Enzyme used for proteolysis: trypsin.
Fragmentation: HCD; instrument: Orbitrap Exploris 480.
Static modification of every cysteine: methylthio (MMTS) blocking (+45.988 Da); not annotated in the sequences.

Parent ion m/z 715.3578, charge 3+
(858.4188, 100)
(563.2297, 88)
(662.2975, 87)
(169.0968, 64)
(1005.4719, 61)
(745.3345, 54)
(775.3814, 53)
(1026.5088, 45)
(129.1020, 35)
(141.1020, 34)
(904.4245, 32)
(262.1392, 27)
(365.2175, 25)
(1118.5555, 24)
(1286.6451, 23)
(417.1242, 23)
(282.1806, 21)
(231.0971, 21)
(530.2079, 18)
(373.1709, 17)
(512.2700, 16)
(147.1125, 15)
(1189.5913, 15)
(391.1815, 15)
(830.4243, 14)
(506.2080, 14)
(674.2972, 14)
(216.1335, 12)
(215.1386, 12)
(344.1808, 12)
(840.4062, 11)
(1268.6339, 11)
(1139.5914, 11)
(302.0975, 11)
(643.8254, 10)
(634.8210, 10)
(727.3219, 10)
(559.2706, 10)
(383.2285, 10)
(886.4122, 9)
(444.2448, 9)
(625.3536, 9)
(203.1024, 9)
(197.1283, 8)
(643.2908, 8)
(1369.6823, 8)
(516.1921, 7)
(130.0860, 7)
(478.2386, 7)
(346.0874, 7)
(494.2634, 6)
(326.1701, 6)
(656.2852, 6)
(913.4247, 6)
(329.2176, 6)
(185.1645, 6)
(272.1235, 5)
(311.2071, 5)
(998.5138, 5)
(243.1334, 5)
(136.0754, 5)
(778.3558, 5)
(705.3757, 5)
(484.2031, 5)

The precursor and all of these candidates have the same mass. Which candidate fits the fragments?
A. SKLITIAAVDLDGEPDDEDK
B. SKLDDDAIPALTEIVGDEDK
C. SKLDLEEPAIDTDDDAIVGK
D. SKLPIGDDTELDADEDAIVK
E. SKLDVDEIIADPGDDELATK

Choice B (SKLDDDAIPALTEIVGDEDK).

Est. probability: 99%
Interpreted peaks: [(147.1125, "y1"), (262.1392, "y2"), (391.1815, "y3"), (506.2080, "y4"), (563.2297, "y5"), (662.2975, "y6"), (775.3814, "y7"), (904.4245, "y8"), (1005.4719, "y9"), (1118.5555, "y10"), (1189.5913, "y11"), (1286.6451, "y12"), (643.8254, "y12²⁺"), (216.1335, "b2"), (329.2176, "b3"), (444.2448, "b4"), (559.2706, "b5"), (674.2972, "b6"), (745.3345, "b7"), (373.1709, "b7²⁺"), (858.4188, "b8"), (478.2386, "b9²⁺"), (1026.5088, "b10"), (1139.5914, "b11"), (1369.6823, "b13"), (129.1020, "y1-H2O"), (130.0860, "y1-NH3"), (886.4122, "y8-H2O"), (1268.6339, "y12-H2O"), (634.8210, "y12-H2O²⁺"), (311.2071, "b3-H2O"), (656.2852, "b6-H2O"), (727.3219, "b7-H2O"), (840.4062, "b8-H2O"), (830.4243, "a8"), (998.5138, "a10"), (141.1020, "int(PA-CO)"), (169.0968, "int(PA)"), (197.1283, "int(LT-H2O)"), (203.1024, "int(TE-CO)"), (215.1386, "int(LT)"), (231.0971, "int(TE)"), (243.1334, "int(EI)"), (272.1235, "int(VGD)"), (282.1806, "int(AIP)"), (302.0975, "int(DDA)"), (326.1701, "int(LTE-H2O)"), (344.1808, "int(LTE)"), (346.0874, "int(DDD)"), (383.2285, "int(PALT)"), (417.1242, "int(DDDA)"), (512.2700, "int(PALTE)"), (625.3536, "int(PALTEI)")]